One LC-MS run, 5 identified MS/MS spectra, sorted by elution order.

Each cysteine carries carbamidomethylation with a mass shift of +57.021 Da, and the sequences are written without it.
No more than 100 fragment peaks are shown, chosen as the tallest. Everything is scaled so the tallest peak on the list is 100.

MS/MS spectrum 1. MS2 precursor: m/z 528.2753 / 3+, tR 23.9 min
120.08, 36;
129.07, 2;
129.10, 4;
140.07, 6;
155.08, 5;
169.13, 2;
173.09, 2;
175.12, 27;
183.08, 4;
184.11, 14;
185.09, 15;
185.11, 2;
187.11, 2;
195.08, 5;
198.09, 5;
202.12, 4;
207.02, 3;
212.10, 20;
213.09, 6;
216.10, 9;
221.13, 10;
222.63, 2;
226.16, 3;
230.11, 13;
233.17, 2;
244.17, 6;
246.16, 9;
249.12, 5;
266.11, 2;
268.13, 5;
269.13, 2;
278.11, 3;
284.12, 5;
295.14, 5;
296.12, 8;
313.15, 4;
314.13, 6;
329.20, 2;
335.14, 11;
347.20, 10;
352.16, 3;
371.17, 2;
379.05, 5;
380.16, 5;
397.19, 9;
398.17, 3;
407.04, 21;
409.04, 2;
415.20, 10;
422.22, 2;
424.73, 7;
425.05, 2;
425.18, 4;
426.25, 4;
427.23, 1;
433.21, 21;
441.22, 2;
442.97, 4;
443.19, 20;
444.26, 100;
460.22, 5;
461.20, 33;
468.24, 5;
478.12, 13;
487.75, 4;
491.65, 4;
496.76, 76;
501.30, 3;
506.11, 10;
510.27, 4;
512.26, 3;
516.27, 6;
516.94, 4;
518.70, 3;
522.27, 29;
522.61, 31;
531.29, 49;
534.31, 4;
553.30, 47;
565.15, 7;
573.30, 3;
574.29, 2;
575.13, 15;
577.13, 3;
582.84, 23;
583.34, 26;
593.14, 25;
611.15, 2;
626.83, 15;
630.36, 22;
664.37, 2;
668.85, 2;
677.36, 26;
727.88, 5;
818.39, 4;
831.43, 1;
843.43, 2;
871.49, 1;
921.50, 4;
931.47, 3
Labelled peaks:
175.12 → y1 +R
441.22 → y3 +HE
424.73 → y7^2
468.24 → y8^2 +S
496.76 → y9^2 +G
553.30 → y10^2 +L
626.83 → y11^2 +F
677.36 → y12^2 +T
727.88 → y13^2 +T
230.11 → b2 +QT
831.43 → y7-17
487.75 → y9-18^2
668.85 → y12-17^2
212.10 → b2-18
213.09 → b2-17
313.15 → b3-18
314.13 → b3-17
460.22 → b4-18
461.20 → b4-17
573.30 → b5-18
574.29 → b5-17
202.12 → a2
522.27 → parent-18^3
120.08 → immonium F
522.61 → parent-18^3 isotope
Candidate peptides:
1) QTTFLGSPGPRHER, probability 99%
Precursor neutral mass: 1581.804 Da

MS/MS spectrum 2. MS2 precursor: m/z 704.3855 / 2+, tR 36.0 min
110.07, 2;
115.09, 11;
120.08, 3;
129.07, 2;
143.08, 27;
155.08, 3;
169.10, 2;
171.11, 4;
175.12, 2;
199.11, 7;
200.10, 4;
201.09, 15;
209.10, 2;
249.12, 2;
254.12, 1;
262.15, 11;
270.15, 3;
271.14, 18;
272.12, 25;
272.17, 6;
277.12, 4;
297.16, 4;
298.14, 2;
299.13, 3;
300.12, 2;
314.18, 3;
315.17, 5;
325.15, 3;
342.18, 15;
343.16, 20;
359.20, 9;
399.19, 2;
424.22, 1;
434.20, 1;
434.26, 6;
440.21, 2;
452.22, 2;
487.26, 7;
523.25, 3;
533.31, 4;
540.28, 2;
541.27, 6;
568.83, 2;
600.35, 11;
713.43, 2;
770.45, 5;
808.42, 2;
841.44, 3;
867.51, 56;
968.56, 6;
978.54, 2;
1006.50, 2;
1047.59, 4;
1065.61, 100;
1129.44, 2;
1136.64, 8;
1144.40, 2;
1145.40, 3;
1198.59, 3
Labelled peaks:
175.12 → y1 +R
272.17 → y2 +P
359.20 → y3 +S
487.26 → y4 +Q
600.35 → y5 +L
713.43 → y6 +L
770.45 → y7 +G
867.51 → y8 +P
434.26 → y8^2
968.56 → y9 +T
1065.61 → y10 +P
533.31 → y10^2
1136.64 → y11 +A
568.83 → y11^2
143.08 → b2 +AA
272.12 → b3 +Q(deam)
343.16 → b4 +A
440.21 → b5 +P
541.27 → b6 +T
808.42 → b9 +PGL
342.18 → y3-17
1047.59 → y10-18
254.12 → b3-18
325.15 → b4-18
523.25 → b6-18
115.09 → a2
315.17 → a4
155.08 → internal PG
169.10 → internal AP
171.11 → internal GL
199.11 → internal PT
201.09 → internal AQ(deam)
270.15 → internal APT
298.14 → internal Q(deam)AP
399.19 → internal Q(deam)APT
Candidate peptides:
1) AAQ(deam)APTPGLLQSPR, probability 99%
Precursor neutral mass: 1406.756 Da

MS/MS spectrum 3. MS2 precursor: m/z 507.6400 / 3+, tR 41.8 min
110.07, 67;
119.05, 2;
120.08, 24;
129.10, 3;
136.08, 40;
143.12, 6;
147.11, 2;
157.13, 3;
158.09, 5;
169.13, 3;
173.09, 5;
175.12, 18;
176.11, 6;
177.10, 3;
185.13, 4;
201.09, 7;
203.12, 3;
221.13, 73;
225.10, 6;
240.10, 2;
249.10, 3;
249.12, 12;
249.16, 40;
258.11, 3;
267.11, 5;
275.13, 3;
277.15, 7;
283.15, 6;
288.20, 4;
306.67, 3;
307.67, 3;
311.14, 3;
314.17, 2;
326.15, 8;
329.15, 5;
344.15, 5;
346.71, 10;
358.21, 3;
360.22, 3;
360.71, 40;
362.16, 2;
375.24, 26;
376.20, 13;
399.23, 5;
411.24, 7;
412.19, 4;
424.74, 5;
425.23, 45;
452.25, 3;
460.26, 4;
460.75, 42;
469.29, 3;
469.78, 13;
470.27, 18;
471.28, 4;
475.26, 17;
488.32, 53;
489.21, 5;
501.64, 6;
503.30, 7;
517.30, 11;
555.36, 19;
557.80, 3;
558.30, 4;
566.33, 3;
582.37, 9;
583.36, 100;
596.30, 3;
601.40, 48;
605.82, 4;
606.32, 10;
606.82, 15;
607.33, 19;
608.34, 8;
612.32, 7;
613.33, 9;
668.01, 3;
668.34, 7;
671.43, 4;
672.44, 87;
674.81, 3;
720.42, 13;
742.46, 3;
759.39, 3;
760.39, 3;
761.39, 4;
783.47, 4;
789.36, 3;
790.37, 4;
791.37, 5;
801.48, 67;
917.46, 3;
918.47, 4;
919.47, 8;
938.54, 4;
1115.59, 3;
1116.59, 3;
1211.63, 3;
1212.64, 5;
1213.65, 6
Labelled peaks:
175.12 → y1 +R
288.20 → y2 +I
375.24 → y3 +S
488.32 → y4 +L
601.40 → y5 +I
672.44 → y6 +A
801.48 → y7 +E
938.54 → y8 +H
469.78 → y8^2
399.23 → b3 +RLQ(deam)
470.27 → b4 +A
583.36 → b5 +L
720.42 → b6 +H
360.71 → b6^2
425.23 → b7^2 +E
460.75 → b8^2 +A
517.30 → b9^2 +I
158.09 → y1-17
358.21 → y3-17
783.47 → y7-18
566.33 → b5-17
555.36 → a5
501.64 → parent-18^3
157.13 → internal AL-28
173.09 → internal Q(deam)A-28
185.13 → internal AL
201.09 → internal Q(deam)A
249.10 → internal HE-18
267.11 → internal HE
314.17 → internal LQ(deam)A
110.07 → immonium H
Candidate peptides:
1) RLQ(deam)ALHEAILSIR, probability 90%
Precursor neutral mass: 1519.898 Da

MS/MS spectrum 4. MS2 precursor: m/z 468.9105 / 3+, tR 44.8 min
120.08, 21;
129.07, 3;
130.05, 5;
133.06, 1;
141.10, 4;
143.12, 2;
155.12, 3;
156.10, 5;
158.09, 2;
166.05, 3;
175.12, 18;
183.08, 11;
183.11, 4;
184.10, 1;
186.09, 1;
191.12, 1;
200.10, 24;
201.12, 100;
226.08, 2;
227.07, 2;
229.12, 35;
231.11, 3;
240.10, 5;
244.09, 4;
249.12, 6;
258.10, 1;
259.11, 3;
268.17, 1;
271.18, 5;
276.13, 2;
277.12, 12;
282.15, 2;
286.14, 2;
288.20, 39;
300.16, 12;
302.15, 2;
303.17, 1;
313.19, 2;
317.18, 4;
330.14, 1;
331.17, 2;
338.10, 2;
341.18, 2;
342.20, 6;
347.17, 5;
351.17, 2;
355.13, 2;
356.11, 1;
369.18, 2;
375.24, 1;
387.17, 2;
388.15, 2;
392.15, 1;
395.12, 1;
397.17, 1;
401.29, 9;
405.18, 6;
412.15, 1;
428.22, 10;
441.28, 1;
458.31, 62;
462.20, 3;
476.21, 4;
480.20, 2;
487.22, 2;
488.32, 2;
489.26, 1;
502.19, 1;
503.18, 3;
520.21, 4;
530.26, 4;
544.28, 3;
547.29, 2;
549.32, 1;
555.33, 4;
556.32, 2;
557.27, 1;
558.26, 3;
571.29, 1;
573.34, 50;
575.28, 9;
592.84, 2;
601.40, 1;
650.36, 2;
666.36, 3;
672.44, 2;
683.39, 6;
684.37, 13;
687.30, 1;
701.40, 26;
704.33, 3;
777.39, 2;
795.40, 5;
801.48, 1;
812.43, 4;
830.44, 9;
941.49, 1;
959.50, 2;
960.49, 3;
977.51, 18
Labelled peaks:
175.12 → y1 +R
288.20 → y2 +L
401.29 → y3 +I
458.31 → y4 +G
573.34 → y5 +D
701.40 → y6 +Q
830.44 → y7 +E
977.51 → y8 +F
489.26 → y8^2
229.12 → b2 +DI
300.16 → b3 +A
428.22 → b4 +Q
575.28 → b5 +F
704.33 → b6 +E
158.09 → y1-17
271.18 → y2-17
441.28 → y4-17
555.33 → y5-18
683.39 → y6-18
684.37 → y6-17
342.20 → y6-18^2
812.43 → y7-18
959.50 → y8-18
960.49 → y8-17
544.28 → y9-18^2
282.15 → b3-18
558.26 → b5-17
687.30 → b6-17
201.12 → a2
547.29 → a5
200.10 → internal AQ
244.09 → internal QD
249.12 → internal FE-28
259.11 → internal FE-18
276.13 → internal QF
277.12 → internal FE
286.14 → internal DGI
313.19 → internal IAQ
347.17 → internal AQF
387.17 → internal QFE-18
405.18 → internal QFE
476.21 → internal AQFE
520.21 → internal FEQD
120.08 → immonium F
Candidate peptides:
1) DIAQFEQDGILR, probability 99%
Precursor neutral mass: 1403.710 Da

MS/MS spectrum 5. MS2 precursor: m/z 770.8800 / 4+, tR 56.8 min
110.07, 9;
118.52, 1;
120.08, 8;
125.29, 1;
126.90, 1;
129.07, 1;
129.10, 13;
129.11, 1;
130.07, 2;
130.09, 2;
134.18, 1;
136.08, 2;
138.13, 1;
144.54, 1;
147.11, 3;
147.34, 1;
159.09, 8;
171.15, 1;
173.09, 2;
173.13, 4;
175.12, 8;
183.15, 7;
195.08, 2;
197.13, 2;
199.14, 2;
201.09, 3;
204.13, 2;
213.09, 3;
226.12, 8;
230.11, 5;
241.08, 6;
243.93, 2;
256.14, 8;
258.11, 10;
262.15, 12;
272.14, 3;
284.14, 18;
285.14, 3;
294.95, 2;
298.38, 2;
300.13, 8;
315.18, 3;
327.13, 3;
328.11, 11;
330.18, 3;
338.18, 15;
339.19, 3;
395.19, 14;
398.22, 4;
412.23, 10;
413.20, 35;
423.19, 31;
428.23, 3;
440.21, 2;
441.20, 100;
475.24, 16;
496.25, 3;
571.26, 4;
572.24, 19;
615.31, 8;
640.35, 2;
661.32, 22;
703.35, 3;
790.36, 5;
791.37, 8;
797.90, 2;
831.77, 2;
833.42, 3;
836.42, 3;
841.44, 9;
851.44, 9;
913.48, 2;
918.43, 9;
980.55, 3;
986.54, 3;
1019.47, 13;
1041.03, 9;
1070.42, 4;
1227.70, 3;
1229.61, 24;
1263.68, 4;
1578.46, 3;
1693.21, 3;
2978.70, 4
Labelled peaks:
175.12 → y1 +R
338.18 → y2 +Y
475.24 → y3 +H
661.32 → y4 +W
790.36 → y5 +E
918.43 → y6 +Q
1019.47 → y7 +T
1229.61 → y9 +PI
615.31 → y9^2
797.90 → y12^2 +HLD
1041.03 → y16^2
258.11 → b2 +QE
241.08 → b2-17
327.13 → b3-18
328.11 → b3-17
440.21 → b4-18
441.20 → b4-17
571.26 → b5-18
572.24 → b5-17
230.11 → a2
213.09 → internal DP
256.14 → internal PW-28
284.14 → internal PW
398.22 → internal LFH
412.23 → internal PWK
110.07 → immonium H
120.08 → immonium F
136.08 → immonium Y
159.09 → immonium W
Candidate peptides:
1) QESLMPWKPQ(deam)LFHLDPITQEWHYR, probability 85%
2) QESLMPWKPQLFHLDPITQEWHYR at M+1, probability 5%
The 1 Da shift has two readings: isotope or deamidation.
Precursor neutral mass: 3079.491 Da

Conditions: Species of origin: Homo sapiens. Proteins were proteolysed with trypsin. The technique used to fragment the peptides was HCD.